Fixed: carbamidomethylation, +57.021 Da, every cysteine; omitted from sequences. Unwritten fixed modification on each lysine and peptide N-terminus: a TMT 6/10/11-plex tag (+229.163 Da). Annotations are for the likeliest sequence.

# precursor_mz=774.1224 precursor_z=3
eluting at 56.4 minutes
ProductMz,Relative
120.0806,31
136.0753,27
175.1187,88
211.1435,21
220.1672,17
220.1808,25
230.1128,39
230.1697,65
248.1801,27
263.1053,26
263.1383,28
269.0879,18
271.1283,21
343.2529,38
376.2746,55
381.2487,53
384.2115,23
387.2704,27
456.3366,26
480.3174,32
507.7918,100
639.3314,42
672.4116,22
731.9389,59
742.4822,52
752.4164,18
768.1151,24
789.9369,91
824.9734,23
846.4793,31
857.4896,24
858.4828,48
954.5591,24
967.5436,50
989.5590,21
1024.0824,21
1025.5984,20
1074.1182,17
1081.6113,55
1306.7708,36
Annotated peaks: 175.1187 -> y1; 211.1435 -> int PL; 230.1697 -> intact tag; 343.2529 -> b1; 387.2704 -> y3; 456.3366 -> b2; 507.7918 -> b7(2+); 672.4116 -> b4; 731.9389 -> y13(2+); 742.4822 -> y6; 768.1151 -> p-H2O(3+); 789.9369 -> b13(2+); 824.9734 -> y15(2+); 846.4793 -> b14(2+); 858.4828 -> b6; 954.5591 -> y8; 967.5436 -> b16(2+); 989.5590 -> y18(2+); 1024.0824 -> b17(2+); 1025.5984 -> y9; 1306.7708 -> y12
First choice: LLSEADRPLAAPDILELVR
How sure: 99%
Next best: none
Mods: only the fixed ones
Calculated monoisotopic mass: 2319.3365 Da
Mass error: +3.8 ppm
Bonds covered: 12 of 18
Source protein: Transcriptional repressor (DQK91_17465, A0A6P1ZGG3)
Protein's organism: Oceanidesulfovibrio marinus
Measured neutral mass: 2319.345 Da
Order taken from the database: S3-E4, A5-D6, P8-A10, P12-D13, L15-E16

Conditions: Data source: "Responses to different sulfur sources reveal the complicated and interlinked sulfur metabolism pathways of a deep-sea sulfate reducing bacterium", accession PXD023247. The analysed material came from Oceanidesulfovibrio marinus. Conditions of this sample: run type: fraction series; strain: CS1; material: cells. Digest: trypsin. Which instrument and fragmentation? Q Exactive Plus and HCD.